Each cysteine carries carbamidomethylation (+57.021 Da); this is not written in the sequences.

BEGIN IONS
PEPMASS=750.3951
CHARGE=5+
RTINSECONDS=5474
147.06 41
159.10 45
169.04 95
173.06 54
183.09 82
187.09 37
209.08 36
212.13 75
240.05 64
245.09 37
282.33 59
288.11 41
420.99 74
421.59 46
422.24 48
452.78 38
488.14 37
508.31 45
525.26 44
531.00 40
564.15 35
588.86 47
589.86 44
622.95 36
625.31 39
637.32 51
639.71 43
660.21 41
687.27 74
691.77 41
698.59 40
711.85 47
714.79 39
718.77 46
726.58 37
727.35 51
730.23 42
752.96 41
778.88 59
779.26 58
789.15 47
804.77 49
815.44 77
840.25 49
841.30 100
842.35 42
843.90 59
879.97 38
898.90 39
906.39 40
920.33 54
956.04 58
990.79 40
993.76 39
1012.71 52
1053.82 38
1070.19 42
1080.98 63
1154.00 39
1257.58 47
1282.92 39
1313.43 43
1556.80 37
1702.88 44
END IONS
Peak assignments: y1 +K at 147.06, y4 +N[Deamidated]LL at 488.14, y7 +HTD at 841.30, y14 at 1556.80, y18(2+) at 990.79, y23(2+) at 1282.92, b2 +AP at 169.04, b3 +L at 282.33, y7 13C at 842.35
Peptide call: APLPNLEALHQVEIELSEHALTTDTAIHTDN[Deamidated]LLK 0.60; none of these 0.40
Measured neutral mass: 3746.939 Da

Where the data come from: The peptides come from proteins digested with trypsin. Precursor fragmentation: HCD. The fragment scans are low resolution (about ±0.5 m/z).